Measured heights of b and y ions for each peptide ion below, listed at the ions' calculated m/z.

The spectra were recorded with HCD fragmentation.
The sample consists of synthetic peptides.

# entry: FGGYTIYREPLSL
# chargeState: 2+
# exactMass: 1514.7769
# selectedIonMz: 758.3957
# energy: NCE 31
132.102	160 = y(1)
205.097	340 = b(2)
219.134	600 = y(2)
262.119	640 = b(3)
332.218	20 = y(3)
425.182	100 = b(4)
429.271	210 = y(4)
479.743	10 = b(8)²⁺
526.230	100 = b(5)
544.264	90 = b(9)²⁺
558.313	30 = y(5)
592.790	110 = b(10)²⁺
639.314	40 = b(6)
649.332	40 = b(11)²⁺
692.848	30 = b(12)²⁺
714.414	310 = y(6)
877.478	1000 = y(7)
958.478	130 = b(8)
990.562	530 = y(8)
1087.521	310 = b(9)
1091.609	850 = y(9)
1184.573	20 = b(10)
1254.673	90 = y(10)
1297.658	270 = b(11)
1311.694	140 = y(11)
1368.716	150 = y(12)
1384.690	30 = b(12)

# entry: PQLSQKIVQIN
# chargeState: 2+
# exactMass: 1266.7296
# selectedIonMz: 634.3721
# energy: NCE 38
133.061	510 = y(1)
226.119	1000 = b(2)
246.145	100 = y(2)
339.203	210 = b(3)
341.698	60 = b(6)²⁺
398.240	100 = b(7)²⁺
426.235	130 = b(4)
447.774	40 = b(8)²⁺
511.803	60 = b(9)²⁺
554.293	160 = b(5)
682.388	180 = b(6)
795.472	180 = b(7)
894.541	90 = b(8)
929.541	50 = y(8)
1022.599	60 = b(9)

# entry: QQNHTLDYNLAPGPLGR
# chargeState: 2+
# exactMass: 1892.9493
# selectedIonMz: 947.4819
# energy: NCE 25
175.119	80 = y(1)
596.352	1000 = y(6)
667.389	310 = y(7)
722.358	80 = b(6)
762.402	100 = y(14)²⁺
780.473	60 = y(8)
819.423	160 = y(15)²⁺
837.385	130 = b(7)
883.453	80 = y(16)²⁺
894.516	80 = y(9)
1000.448	60 = b(8)
1057.579	340 = y(10)
1172.606	260 = y(11)
1227.575	70 = b(10)
1285.690	240 = y(12)
1298.612	270 = b(11)
1386.738	230 = y(13)
1523.797	70 = y(14)
1637.839	70 = y(15)

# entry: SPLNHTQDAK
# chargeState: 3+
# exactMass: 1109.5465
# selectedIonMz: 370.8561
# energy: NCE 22
147.113	235 = y(1)
185.092	216 = b(2)
218.150	961 = y(2)
275.143	39 = b(5)²⁺
350.175	137 = y(6)²⁺
389.696	39 = b(7)²⁺
407.196	294 = y(7)²⁺
447.209	314 = b(8)²⁺
461.235	39 = y(4)
463.738	1000 = y(8)²⁺
512.265	804 = y(9)²⁺
562.283	196 = y(5)
699.342	78 = y(6)
813.385	59 = y(7)

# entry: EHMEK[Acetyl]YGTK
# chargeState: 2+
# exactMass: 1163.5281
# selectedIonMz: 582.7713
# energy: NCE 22
147.113	60 = y(1)
248.160	50 = y(2)
267.109	660 = b(2)
305.182	130 = y(3)
398.149	200 = b(3)
468.245	150 = y(4)
518.250	450 = y(8)²⁺
527.192	50 = b(4)
638.351	180 = y(5)
697.297	50 = b(5)
767.393	330 = y(6)
860.361	50 = b(6)
898.434	1000 = y(7)
917.382	40 = b(7)
1018.430	40 = b(8)

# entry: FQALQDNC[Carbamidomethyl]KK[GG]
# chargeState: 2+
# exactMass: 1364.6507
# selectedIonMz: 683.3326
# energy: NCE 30
261.156	180 = y(1)
276.134	1000 = b(2)
347.171	710 = b(3)
389.251	150 = y(2)
453.709	60 = y(6)²⁺
460.255	100 = b(4)
545.769	80 = y(8)²⁺
549.281	180 = y(3)
588.314	40 = b(5)
609.798	50 = y(9)²⁺
663.324	210 = y(4)
778.351	440 = y(5)
906.410	460 = y(6)
1019.494	500 = y(7)
1090.531	920 = y(8)

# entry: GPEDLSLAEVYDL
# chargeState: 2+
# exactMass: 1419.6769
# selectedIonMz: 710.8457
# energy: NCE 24
132.102	470 = y(1)
247.129	1000 = y(2)
399.151	210 = b(4)
410.192	570 = y(3)
509.261	290 = y(4)
512.235	480 = b(5)
599.267	100 = b(6)
638.303	190 = y(5)
709.340	180 = y(6)
712.351	140 = b(7)
783.388	120 = b(8)
822.424	100 = y(7)
909.456	160 = y(8)
912.431	500 = b(9)
1011.499	640 = b(10)
1174.563	250 = b(11)
1289.590	310 = b(12)

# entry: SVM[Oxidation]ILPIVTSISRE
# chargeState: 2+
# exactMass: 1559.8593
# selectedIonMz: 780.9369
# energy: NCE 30
148.060	30 = y(1)
334.143	120 = b(3)
391.194	30 = y(3)
447.227	240 = b(4)
501.285	70 = y(9)²⁺
504.278	10 = y(4)
557.827	20 = y(10)²⁺
560.311	60 = b(5)
591.310	40 = y(5)
657.364	10 = b(6)
692.357	110 = y(6)
791.426	90 = y(7)
904.510	40 = y(8)
1001.563	1000 = y(9)
1114.647	170 = y(10)

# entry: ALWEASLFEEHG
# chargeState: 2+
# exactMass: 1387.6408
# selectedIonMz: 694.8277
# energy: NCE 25
185.128	250 = b(2)
213.098	120 = y(2)
342.141	70 = y(3)
371.208	260 = b(3)
471.183	200 = y(4)
500.250	230 = b(4)
571.287	110 = b(5)
602.767	710 = y(10)²⁺
618.252	370 = y(5)
658.320	70 = b(6)
731.336	260 = y(6)
818.368	640 = y(7)
889.405	1000 = y(8)
1018.448	780 = y(9)
1204.527	430 = y(10)

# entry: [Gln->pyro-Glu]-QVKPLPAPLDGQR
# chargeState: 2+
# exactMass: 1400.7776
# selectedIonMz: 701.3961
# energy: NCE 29
175.119	50 = y(1)
339.203	70 = b(3)
343.185	40 = y(6)²⁺
360.199	480 = y(3)
427.230	150 = y(8)²⁺
436.255	120 = b(4)
475.226	130 = y(4)
483.772	20 = y(9)²⁺
532.298	70 = y(10)²⁺
549.340	540 = b(5)
588.310	20 = y(5)
596.346	100 = y(11)²⁺
646.392	20 = b(6)
685.363	280 = y(6)
717.429	120 = b(7)
756.400	60 = y(7)
853.453	1000 = y(8)
927.566	30 = b(9)
966.537	50 = y(9)
1042.593	130 = b(10)
1063.589	430 = y(10)
1227.673	10 = b(12)

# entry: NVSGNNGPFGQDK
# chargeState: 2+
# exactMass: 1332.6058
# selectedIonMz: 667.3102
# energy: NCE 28
147.113	40 = y(1)
214.119	460 = b(2)
262.140	100 = y(2)
301.151	80 = b(3)
390.198	30 = y(3)
447.220	180 = y(4)
472.215	20 = b(5)
517.239	10 = y(10)²⁺
560.755	120 = y(11)²⁺
586.258	20 = b(6)
594.288	20 = y(5)
610.289	40 = y(12)²⁺
643.279	20 = b(7)
691.341	140 = y(6)
748.362	230 = y(7)
862.405	120 = y(8)
887.401	10 = b(9)
976.448	70 = y(9)
1033.470	260 = y(10)
1120.502	1000 = y(11)

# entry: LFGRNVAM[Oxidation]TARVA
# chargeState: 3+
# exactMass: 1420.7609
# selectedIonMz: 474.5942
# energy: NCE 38
189.123	133 = y(2)
261.160	100 = b(2)
345.224	100 = y(3)
416.262	833 = y(4)
474.282	233 = b(4)
517.309	1000 = y(5)
581.311	900 = y(11)²⁺
588.325	367 = b(5)
654.846	667 = y(12)²⁺
664.345	367 = y(6)
687.394	233 = b(6)
735.382	133 = y(7)
758.431	167 = b(7)

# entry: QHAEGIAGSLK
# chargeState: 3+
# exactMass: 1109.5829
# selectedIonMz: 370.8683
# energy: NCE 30
147.113	490 = y(1)
238.147	90 = y(5)²⁺
260.197	210 = y(2)
262.117	20 = b(5)²⁺
266.125	170 = b(2)
337.162	90 = b(3)
347.229	160 = y(3)
404.250	630 = y(4)
475.287	1000 = y(5)
523.226	500 = b(5)
636.310	110 = b(6)

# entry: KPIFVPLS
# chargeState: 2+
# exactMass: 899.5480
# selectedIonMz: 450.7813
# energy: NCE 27
106.050	180 = y(1)
219.134	20 = y(2)
226.155	20 = b(2)
293.192	20 = b(5)²⁺
316.187	130 = y(3)
339.239	30 = b(3)
341.718	140 = b(6)²⁺
415.255	20 = y(4)
486.307	50 = b(4)
585.376	1000 = b(5)
682.429	60 = b(6)
795.513	250 = b(7)